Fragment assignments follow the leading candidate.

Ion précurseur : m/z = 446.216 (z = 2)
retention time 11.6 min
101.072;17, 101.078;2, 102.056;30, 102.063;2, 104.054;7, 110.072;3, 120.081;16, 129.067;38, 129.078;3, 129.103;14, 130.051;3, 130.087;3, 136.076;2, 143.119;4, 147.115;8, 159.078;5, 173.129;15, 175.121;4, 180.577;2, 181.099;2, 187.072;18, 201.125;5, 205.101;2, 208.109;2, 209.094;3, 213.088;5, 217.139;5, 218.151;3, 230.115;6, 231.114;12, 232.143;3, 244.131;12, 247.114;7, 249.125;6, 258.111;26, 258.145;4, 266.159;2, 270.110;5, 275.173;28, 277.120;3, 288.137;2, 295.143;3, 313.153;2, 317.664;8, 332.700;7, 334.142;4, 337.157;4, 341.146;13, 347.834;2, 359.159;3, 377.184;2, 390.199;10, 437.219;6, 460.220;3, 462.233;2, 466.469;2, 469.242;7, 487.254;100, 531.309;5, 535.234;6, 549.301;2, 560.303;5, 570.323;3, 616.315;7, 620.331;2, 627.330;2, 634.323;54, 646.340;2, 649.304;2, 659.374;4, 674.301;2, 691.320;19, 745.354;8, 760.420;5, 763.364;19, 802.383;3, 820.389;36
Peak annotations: 101.072: a2; 102.056: Imm-E; 120.081: Imm-F; 129.067: b2; 129.103: y1-H2O; 130.087: y1-NH3; 147.115: y1; 159.078: internal GE-CO; 187.072: internal GE; 201.125: y2-NH3; 213.088: internal PD; 218.151: y2; 230.115: a3; 244.131: y5²⁺; 249.125: internal EF-CO; 258.111: b3; 258.145: y3-NH3; 270.110: internal PDG; 275.173: y3; 277.120: internal EF; 317.664: y6²⁺; 334.142: internal GEF; 341.146: internal PDGA; 390.199: y4; 469.242: y5-H2O; 487.254: y5; 616.315: y6-H2O; 634.323: y6; 745.354: y7-H2O; 763.364: y7; 802.383: y8-H2O; 820.389: y8
Call: AGEFPDGAK
Estimated probability: 0.99
Modifications: none
Formula: C39H58N10O14
Matched intensity: 74%
Bonds covered: 8 of 8
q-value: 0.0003
Source protein: Glutamine--tRNA ligase (glnS, A0A4P6I5M8)
Position in protein: 173-181

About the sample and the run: Recorded for this sample: material: cells; genotype: wild type; treatment: electron donor: ethanol; dose: 20 mM; medium: sulfate basal medium with cobalt and vitamin B12; time: mid-exponential phase. Proteolysis was carried out with trypsin. Run on Orbitrap Exploris 480, fragmented with HCD.